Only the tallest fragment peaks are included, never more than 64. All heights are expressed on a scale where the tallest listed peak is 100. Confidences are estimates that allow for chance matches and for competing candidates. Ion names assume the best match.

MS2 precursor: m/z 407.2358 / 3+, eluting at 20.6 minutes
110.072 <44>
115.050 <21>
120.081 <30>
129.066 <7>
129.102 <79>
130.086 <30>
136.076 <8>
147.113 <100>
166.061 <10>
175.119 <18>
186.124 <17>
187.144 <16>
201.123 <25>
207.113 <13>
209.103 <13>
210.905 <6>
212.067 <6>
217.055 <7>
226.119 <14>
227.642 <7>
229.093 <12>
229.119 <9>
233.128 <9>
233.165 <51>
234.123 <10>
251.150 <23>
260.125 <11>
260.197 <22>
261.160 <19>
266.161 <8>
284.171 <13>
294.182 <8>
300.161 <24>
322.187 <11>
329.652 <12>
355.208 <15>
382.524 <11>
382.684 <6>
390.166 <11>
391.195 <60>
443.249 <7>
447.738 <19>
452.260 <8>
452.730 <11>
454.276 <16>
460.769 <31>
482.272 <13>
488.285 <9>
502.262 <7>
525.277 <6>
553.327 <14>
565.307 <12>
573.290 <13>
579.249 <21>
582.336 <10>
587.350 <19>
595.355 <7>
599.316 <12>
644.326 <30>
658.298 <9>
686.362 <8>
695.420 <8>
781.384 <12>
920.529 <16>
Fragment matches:
- 110.07: imm H
- 115.05: b1
- 129.10: y1-H2O
- 130.09: y1-NH3
- 147.11: y1
- 227.64: y4++
- 266.16: y2-H2O
- 284.17: y2
- 355.21: y3
- 452.26: y8-NH3++
- 454.28: y4
- 460.77: y8++
- 525.28: b5
- 553.33: y10++
- 565.31: y5-NH3
- 582.34: y5
- 695.42: y6
- 920.53: y8
Leading candidate: [Carbamyl]-AGKPQIQVAHK
Conf.: good, 85%
Could also be: none of these - speculative, 15%
Modifications: carbamylation on the N-terminus | Chemical formula: C53H90N18O15 | Calculated monoisotopic mass: 1218.6833 Da | Precursor error: +1.9 ppm | Intensity explained: 38% | Cleavages seen: 8 of 10 | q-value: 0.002 | From protein: non-chaperonin molecular chaperone ATPase (A0A0F7SXV6) | Position in protein: 137-147 | Taxon: Phaffia rhodozyma | Precursor neutral mass: 1218.686 Da | Order taken from the database: G2-K3, P4-Q5

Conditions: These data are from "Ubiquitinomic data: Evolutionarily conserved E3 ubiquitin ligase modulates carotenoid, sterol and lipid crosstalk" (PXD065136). The sample originates from Phaffia rhodozyma. Conditions of this sample: strain: CBS 6938; genotype: wild type; material: cells; time: 12 h culture; extract: K-ε-GG ubiquitin remnant peptide enrichment. enzyme=trypsin. The fragmentation method was HCD, and the measurements were made on Q Exactive HF-X.